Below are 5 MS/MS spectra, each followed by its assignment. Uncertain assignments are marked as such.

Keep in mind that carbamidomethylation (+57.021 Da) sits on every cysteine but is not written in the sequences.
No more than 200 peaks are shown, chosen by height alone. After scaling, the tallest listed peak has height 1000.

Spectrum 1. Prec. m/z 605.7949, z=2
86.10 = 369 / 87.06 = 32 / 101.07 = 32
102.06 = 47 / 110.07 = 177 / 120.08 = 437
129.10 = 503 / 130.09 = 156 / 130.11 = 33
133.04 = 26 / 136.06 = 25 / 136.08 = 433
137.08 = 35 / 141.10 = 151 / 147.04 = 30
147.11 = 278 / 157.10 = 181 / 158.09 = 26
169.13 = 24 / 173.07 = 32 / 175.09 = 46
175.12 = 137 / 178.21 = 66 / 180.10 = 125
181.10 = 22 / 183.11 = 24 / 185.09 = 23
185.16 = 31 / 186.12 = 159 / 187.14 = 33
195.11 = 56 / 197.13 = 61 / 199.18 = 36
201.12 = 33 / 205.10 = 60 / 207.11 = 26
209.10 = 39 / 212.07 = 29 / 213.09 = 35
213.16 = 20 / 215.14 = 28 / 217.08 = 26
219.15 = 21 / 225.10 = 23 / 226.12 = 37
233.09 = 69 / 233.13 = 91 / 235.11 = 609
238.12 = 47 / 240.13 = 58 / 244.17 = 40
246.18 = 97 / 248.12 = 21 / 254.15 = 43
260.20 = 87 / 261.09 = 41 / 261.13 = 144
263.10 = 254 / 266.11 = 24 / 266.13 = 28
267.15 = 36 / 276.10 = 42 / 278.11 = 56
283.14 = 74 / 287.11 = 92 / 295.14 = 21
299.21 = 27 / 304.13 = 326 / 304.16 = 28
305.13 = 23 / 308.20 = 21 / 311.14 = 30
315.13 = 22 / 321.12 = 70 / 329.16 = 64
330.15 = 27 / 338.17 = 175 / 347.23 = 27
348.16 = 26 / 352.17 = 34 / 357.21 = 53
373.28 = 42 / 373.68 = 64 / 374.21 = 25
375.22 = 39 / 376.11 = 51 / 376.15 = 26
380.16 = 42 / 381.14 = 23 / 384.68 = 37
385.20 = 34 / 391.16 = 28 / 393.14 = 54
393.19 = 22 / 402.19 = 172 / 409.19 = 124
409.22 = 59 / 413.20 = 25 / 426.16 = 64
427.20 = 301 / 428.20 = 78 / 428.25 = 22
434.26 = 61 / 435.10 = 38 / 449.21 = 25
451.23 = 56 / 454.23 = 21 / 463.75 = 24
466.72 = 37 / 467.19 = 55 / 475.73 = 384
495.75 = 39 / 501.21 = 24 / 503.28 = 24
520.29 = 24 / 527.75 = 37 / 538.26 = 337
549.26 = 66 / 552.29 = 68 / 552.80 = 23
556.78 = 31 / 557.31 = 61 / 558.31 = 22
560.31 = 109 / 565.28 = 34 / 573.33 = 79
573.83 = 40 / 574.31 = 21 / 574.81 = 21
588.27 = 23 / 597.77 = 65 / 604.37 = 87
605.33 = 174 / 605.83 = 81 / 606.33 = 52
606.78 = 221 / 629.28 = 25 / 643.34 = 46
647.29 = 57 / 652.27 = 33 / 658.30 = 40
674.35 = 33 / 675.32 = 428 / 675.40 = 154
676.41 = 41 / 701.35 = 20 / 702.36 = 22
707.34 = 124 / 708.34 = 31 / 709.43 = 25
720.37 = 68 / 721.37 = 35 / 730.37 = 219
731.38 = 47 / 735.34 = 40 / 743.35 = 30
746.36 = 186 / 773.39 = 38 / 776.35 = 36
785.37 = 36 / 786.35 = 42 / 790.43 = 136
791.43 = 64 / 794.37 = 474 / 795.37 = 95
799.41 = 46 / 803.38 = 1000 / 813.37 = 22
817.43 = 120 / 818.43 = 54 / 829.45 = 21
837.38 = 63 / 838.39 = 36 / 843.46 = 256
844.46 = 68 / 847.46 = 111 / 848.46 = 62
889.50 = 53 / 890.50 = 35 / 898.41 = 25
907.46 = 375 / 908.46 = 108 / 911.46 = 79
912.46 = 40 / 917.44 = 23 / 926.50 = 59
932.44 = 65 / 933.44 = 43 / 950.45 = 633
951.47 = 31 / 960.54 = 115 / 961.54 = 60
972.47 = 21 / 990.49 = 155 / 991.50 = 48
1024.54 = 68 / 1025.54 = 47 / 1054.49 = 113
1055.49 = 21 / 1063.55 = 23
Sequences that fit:
#1 [Acetyl]-IM[Oxidation]LSM[Oxidation]GQEVK as its M+1 isotope [good]
Cleavages seen: 9 of 9
Interpreted peaks: 86.10 imm(L/I) | 101.07 imm(Q) | 102.06 imm(E) | 129.10 y(1)-H2O+ | 130.09 y(1)-NH3+ | 130.11 y(1)-H2O+ isotope | 147.11 y(1)+ | 246.18 y(2)+ | 357.21 y(3)-H2O+ | 375.22 y(3)+ | 454.23 y(8)++ | 495.75 y(9)-CH4SO++ | 503.28 y(4)+ | 527.75 y(9)++ | 560.31 y(5)+ | 643.34 y(6)-CH4SO+ | 707.34 y(6)+ | 708.34 y(6)+ isotope | 730.37 y(7)-CH4SO+ | 731.38 y(7)-CH4SO+ isotope | 794.37 y(7)+ | 795.37 y(7)+ isotope | 843.46 y(8)-CH4SO+ | 844.46 y(8)-CH4SO+ isotope | 907.46 y(8)+ | 908.46 y(8)+ isotope | 990.49 y(9)-CH4SO+ | 991.50 y(9)-CH4SO+ isotope | 1054.49 y(9)+ | 1055.49 y(9)+ isotope

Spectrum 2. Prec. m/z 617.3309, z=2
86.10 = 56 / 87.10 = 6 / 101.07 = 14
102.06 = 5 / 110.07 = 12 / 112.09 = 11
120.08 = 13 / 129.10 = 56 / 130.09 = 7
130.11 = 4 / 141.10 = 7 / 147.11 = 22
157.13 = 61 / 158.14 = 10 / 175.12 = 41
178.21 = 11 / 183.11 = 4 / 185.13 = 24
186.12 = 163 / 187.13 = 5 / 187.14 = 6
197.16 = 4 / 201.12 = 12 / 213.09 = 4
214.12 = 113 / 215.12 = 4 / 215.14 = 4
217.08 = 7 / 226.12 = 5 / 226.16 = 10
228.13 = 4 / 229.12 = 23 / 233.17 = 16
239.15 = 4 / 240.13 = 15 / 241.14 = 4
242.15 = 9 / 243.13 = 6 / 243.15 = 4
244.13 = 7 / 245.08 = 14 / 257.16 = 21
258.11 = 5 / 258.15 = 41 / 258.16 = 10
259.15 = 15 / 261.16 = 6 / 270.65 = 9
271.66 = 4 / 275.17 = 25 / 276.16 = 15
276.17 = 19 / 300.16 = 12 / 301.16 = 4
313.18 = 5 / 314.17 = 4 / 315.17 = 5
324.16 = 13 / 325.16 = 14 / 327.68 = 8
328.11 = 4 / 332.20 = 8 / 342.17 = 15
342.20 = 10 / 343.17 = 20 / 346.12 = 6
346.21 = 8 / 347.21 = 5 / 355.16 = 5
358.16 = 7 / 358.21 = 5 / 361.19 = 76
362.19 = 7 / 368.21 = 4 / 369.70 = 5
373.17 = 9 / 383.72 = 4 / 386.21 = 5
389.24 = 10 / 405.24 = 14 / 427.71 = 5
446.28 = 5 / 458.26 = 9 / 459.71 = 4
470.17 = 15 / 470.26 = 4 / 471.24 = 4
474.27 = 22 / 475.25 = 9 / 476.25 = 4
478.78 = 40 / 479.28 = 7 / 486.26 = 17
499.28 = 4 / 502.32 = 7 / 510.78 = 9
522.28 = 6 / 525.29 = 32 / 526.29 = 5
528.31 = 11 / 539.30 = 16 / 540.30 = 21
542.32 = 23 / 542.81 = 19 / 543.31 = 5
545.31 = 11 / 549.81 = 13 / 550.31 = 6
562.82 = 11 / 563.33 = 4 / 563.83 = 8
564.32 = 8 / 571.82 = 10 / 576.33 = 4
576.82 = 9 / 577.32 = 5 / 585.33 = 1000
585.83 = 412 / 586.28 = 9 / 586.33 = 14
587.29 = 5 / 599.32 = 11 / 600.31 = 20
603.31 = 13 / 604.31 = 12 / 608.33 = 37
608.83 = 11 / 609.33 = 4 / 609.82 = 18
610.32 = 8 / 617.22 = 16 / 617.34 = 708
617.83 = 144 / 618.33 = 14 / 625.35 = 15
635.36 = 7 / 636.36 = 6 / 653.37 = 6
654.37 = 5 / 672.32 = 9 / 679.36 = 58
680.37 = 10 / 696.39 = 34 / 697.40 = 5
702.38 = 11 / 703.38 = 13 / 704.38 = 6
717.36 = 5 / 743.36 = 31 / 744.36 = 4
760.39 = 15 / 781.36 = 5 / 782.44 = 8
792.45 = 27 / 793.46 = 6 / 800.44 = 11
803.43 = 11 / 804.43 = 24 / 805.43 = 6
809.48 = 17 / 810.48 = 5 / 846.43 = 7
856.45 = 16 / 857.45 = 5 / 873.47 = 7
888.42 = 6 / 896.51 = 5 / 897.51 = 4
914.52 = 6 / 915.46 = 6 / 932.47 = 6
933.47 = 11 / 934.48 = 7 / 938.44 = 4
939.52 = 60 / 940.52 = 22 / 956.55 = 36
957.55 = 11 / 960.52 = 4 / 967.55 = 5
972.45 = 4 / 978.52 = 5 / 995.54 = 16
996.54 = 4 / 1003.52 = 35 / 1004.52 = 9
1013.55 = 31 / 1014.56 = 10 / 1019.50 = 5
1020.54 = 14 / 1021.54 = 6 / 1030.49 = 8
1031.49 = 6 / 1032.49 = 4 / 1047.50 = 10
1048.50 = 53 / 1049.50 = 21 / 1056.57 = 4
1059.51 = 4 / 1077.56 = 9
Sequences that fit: not identified

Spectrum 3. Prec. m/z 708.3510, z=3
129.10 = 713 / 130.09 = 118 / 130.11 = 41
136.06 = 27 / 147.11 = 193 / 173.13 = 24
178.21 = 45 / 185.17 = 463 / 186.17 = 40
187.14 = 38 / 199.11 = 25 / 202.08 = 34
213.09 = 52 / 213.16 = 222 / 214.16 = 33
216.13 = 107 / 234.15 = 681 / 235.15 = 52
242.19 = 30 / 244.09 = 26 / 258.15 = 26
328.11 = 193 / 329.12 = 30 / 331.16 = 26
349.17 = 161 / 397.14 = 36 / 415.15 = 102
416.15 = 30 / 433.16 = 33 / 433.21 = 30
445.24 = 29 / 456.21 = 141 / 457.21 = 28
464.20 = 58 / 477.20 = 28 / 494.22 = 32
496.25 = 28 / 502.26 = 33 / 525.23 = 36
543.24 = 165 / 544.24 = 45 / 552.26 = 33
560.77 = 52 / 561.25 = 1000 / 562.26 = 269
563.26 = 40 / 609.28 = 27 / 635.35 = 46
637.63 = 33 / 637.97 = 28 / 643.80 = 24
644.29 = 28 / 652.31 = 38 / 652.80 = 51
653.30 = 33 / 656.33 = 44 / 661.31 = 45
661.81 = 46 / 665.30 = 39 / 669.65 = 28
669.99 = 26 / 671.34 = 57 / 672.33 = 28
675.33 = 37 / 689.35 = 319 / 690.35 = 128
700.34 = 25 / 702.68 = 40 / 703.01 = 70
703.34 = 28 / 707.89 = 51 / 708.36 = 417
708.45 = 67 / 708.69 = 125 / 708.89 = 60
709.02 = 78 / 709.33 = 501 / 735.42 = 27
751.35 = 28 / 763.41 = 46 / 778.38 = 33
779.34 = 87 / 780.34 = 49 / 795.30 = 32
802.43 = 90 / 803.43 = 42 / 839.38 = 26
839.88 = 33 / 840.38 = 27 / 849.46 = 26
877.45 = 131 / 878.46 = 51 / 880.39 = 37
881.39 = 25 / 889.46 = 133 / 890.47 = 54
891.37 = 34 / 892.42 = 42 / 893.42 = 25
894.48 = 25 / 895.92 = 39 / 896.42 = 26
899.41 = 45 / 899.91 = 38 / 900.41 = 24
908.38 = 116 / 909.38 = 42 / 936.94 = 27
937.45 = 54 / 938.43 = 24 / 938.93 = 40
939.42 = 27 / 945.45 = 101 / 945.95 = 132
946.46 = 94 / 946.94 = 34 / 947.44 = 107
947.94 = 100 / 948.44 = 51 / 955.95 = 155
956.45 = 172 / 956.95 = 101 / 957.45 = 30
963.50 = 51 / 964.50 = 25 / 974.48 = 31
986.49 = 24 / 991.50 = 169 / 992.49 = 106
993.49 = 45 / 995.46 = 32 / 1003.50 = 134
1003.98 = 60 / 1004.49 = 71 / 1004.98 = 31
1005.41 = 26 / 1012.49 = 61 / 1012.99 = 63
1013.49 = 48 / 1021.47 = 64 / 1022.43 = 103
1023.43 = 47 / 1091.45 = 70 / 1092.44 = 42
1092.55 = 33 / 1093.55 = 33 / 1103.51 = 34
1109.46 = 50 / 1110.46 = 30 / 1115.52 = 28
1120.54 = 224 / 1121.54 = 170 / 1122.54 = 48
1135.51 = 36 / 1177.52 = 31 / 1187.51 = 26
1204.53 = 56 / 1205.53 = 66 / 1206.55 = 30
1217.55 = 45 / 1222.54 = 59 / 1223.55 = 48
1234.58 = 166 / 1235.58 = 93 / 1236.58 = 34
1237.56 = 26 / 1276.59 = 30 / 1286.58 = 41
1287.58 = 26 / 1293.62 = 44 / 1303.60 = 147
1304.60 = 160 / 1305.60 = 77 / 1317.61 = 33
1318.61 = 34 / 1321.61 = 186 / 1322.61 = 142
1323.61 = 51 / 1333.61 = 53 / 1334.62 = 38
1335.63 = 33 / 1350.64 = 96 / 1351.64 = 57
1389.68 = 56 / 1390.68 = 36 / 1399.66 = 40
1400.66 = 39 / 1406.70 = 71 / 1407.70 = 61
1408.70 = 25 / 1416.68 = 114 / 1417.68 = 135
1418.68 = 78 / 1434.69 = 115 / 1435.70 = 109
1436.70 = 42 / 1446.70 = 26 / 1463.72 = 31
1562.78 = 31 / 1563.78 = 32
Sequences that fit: unidentified

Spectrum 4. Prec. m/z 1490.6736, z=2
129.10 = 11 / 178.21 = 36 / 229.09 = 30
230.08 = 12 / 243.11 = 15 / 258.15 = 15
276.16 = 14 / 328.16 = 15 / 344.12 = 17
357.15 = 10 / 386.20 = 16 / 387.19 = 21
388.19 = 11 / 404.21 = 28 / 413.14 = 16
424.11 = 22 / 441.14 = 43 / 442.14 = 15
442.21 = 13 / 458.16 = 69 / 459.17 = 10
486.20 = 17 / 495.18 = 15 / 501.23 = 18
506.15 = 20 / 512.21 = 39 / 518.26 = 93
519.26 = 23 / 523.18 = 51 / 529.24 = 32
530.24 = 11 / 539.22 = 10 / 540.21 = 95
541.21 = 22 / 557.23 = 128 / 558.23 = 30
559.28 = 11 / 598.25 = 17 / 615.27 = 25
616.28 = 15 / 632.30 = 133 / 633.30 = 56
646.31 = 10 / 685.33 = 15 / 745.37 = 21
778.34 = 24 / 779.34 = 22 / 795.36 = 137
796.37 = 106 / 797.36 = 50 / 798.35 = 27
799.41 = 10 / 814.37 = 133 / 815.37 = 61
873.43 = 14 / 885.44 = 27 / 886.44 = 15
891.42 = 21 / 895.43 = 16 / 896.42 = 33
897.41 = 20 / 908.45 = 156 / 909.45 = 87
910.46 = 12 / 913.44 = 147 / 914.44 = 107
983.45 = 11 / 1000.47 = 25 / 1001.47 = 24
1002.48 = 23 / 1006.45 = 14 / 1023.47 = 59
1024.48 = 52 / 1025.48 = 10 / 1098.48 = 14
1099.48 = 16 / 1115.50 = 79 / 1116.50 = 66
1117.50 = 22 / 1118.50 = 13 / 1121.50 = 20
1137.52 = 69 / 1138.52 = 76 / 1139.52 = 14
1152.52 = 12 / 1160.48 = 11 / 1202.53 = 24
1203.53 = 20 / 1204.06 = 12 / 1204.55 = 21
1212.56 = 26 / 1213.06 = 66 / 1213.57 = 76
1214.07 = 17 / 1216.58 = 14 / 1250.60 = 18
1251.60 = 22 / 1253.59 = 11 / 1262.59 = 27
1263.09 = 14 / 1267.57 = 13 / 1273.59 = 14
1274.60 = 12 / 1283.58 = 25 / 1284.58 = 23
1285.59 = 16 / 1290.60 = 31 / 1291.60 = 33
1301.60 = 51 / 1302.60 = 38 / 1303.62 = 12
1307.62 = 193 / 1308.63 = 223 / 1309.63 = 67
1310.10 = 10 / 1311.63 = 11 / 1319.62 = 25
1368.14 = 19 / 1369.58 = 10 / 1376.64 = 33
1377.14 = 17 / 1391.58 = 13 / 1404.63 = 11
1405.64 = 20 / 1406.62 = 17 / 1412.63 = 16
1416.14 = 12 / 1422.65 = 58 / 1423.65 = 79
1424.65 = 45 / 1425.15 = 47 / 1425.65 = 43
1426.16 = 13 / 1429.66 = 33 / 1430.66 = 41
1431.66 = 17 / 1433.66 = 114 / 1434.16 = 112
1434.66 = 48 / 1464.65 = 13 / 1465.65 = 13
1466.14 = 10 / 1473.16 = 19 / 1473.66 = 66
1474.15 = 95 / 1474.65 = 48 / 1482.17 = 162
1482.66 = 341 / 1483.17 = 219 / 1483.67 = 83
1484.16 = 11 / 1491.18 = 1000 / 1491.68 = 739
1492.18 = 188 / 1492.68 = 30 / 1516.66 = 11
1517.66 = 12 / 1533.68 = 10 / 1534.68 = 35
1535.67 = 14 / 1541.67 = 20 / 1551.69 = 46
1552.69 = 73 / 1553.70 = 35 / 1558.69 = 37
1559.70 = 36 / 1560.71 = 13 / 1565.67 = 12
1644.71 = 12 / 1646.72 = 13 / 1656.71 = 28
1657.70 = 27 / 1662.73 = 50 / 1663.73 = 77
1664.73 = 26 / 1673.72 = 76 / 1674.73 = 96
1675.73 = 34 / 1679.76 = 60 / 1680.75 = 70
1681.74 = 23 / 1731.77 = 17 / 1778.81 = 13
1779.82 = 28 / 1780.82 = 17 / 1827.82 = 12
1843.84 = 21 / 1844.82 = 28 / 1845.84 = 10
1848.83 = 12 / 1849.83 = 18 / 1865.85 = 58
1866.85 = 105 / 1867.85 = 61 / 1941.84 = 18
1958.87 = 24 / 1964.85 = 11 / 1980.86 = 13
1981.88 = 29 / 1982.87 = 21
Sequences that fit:
#1 NNN[Deamidated]NVKEVSDSVQEDGLNDLYNNQEK [fair]
#2 NNNN[Deamidated]VKEVSDSVQEDGLNDLYNNQEK [speculative]
#3 NN[Deamidated]NNVKEVSDSVQEDGLNDLYNNQEK [speculative]
These differ only in where the modification sits.
Interpreted peaks (top candidate): 129.10 y(1)-H2O+ | 229.09 b(2)+ | 230.08 int. NN[Deamidated] | 243.11 int. NQ | 258.15 y(2)-H2O+ | 276.16 y(2)+ | 344.12 b(3)+ | 357.15 int. NNQ | 386.20 y(3)-H2O+ | 387.19 y(3)-NH3+ | 388.19 y(3)-NH3+ isotope | 404.21 y(3)+ | 441.14 b(4)-NH3+ | 442.14 b(4)-NH3+ isotope | 458.16 b(4)+ | 459.17 b(4)+ isotope | 486.20 int. NNQE | 501.23 y(4)-NH3+ | 518.26 y(4)+ | 519.26 y(4)+ isotope | 529.24 a(5)+ | 530.24 a(5)+ isotope | 539.22 b(5)-H2O+ | 540.21 b(5)-NH3+ | 541.21 b(5)-NH3+ isotope | 557.23 b(5)+ | 558.23 b(5)+ isotope | 615.27 y(5)-NH3+ | 616.28 y(5)-NH3+ isotope | 632.30 y(5)+ | 633.30 y(5)+ isotope | 685.33 b(6)+ | 778.34 y(6)-NH3+ | 779.34 y(6)-NH3+ isotope | 795.36 y(6)+ | 796.37 y(6)+ isotope | 814.37 b(7)+ | 815.37 b(7)+ isotope | 885.44 a(8)+ | 886.44 a(8)+ isotope | 891.42 y(7)-NH3+ | 895.43 b(8)-H2O+ | 896.42 b(8)-NH3+ | 897.41 b(8)-NH3+ isotope | 908.45 y(7)+ | 909.45 y(7)+ isotope | 910.46 y(7)+ 2nd isotope | 913.44 b(8)+ | 914.44 b(8)+ isotope | 983.45 b(9)-NH3+ | 1000.47 b(9)+ | 1001.47 b(9)+ isotope | 1002.48 b(9)+ 2nd isotope | 1006.45 y(8)-NH3+ | 1023.47 y(8)+ | 1024.48 y(8)+ isotope | 1025.48 y(8)+ 2nd isotope | 1098.48 b(10)-NH3+ | 1099.48 b(10)-NH3+ isotope | 1115.50 b(10)+ | 1116.50 b(10)+ isotope | 1117.50 b(10)+ 2nd isotope | 1118.50 b(10)+ 3rd isotope | 1137.52 y(9)+ | 1138.52 y(9)+ isotope | 1139.52 y(9)+ 2nd isotope | 1202.53 b(11)+ | 1203.53 b(11)+ isotope | 1204.55 b(11)+ 2nd isotope | 1212.56 y(21)++ | 1213.06 y(21)++ isotope | 1213.57 y(21)++ 2nd isotope | 1214.07 y(21)++ 3rd isotope | 1250.60 y(10)+ | 1251.60 y(10)+ isotope | 1253.59 y(22)-NH3++ | 1273.59 a(12)+ | 1274.60 a(12)+ isotope | 1283.58 b(12)-H2O+ | 1284.58 b(12)-H2O+ isotope | 1285.59 b(12)-H2O+ 2nd isotope | 1290.60 y(11)-NH3+ | 1291.60 y(11)-NH3+ isotope | 1301.60 b(12)+ | 1302.60 b(12)+ isotope | 1303.62 b(12)+ 2nd isotope | 1307.62 y(11)+ | 1308.63 y(11)+ isotope | 1309.63 y(11)+ 2nd isotope | 1376.64 y(24)++ | 1377.14 y(24)++ isotope | 1404.63 y(12)-H2O+ | 1405.64 y(12)-NH3+ | 1406.62 y(12)-NH3+ isotope | 1412.63 b(13)-NH3+ | 1422.65 y(12)+ | 1423.65 y(12)+ isotope | 1424.65 y(12)+ 2nd isotope | 1425.65 y(12)+ 3rd isotope | 1429.66 b(13)+ | 1430.66 b(13)+ isotope | 1431.66 b(13)+ 2nd isotope | 1433.66 y(25)++ | 1434.16 y(25)++ isotope | 1434.66 y(25)++ 2nd isotope | 1482.17 p-NH3++ | 1482.66 p-NH3++ isotope | 1483.17 p-NH3++ 2nd isotope | 1483.67 p-NH3++ 3rd isotope | 1533.68 y(13)-H2O+ | 1534.68 y(13)-NH3+ | 1535.67 y(13)-NH3+ isotope | 1541.67 b(14)-NH3+ | 1551.69 y(13)+ | 1552.69 y(13)+ isotope | 1553.70 y(13)+ 2nd isotope | 1558.69 b(14)+ | 1559.70 b(14)+ isotope | 1560.71 b(14)+ 2nd isotope | 1656.71 b(15)-NH3+ | 1657.70 b(15)-NH3+ isotope | 1662.73 y(14)-NH3+ | 1663.73 y(14)-NH3+ isotope | 1664.73 y(14)-NH3+ 2nd isotope | 1673.72 b(15)+ | 1674.73 b(15)+ isotope | 1675.73 b(15)+ 2nd isotope | 1679.76 y(14)+ | 1680.75 y(14)+ isotope | 1681.74 y(14)+ 2nd isotope | 1778.81 y(15)+ | 1843.84 b(17)+ | 1844.82 b(17)+ isotope | 1845.84 b(17)+ 2nd isotope | 1848.83 y(16)-NH3+ | 1849.83 y(16)-NH3+ isotope | 1865.85 y(16)+ | 1866.85 y(16)+ isotope | 1867.85 y(16)+ 2nd isotope

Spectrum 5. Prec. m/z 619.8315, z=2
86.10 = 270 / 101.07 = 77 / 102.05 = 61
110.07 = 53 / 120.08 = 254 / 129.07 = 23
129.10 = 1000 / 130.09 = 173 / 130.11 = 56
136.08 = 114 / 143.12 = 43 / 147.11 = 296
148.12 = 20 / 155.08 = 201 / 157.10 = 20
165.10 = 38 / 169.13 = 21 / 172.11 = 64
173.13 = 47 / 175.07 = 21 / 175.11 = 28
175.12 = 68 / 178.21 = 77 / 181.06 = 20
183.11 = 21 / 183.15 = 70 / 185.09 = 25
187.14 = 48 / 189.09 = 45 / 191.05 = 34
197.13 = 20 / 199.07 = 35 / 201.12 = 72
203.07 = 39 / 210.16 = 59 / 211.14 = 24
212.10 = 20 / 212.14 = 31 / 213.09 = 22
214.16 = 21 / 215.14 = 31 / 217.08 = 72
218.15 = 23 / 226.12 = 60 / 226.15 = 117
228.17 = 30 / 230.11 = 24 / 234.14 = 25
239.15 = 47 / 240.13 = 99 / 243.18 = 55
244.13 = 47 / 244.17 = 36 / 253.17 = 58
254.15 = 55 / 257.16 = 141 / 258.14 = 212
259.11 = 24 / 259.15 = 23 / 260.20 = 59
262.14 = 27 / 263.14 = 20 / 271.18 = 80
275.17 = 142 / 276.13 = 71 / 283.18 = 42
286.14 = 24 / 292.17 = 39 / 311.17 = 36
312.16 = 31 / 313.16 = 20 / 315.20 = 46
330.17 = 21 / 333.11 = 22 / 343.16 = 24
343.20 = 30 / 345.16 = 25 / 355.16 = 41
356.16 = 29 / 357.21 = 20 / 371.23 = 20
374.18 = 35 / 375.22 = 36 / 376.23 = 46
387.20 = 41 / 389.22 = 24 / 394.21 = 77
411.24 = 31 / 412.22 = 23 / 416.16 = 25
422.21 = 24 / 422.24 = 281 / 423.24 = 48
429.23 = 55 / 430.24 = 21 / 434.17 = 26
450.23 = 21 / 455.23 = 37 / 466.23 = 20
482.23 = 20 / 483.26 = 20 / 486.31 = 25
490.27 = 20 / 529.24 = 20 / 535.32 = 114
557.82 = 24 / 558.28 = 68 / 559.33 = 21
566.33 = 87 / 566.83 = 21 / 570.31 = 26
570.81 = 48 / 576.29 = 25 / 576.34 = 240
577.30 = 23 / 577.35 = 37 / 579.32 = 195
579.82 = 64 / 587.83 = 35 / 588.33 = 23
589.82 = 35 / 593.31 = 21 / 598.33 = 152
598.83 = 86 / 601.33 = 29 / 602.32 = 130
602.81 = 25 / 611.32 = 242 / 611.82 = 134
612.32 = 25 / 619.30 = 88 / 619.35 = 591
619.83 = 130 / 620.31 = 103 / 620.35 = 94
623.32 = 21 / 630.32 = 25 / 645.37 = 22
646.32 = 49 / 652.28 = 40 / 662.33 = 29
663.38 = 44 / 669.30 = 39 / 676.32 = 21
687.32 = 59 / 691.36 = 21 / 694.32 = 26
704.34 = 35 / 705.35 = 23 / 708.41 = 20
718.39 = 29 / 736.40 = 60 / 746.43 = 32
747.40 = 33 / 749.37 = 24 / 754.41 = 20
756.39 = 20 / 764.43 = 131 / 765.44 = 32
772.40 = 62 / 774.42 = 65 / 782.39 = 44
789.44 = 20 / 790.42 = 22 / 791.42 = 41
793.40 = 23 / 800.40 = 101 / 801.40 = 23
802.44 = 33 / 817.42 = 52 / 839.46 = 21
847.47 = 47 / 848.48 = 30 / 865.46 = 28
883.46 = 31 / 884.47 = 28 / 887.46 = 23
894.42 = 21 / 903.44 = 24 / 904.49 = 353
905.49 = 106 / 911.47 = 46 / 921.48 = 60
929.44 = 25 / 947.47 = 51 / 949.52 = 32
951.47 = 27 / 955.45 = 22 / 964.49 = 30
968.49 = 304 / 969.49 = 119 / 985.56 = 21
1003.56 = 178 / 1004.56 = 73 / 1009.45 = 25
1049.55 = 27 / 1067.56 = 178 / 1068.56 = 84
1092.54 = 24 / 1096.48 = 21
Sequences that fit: unassigned

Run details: The material is from Borreliella burgdorferi.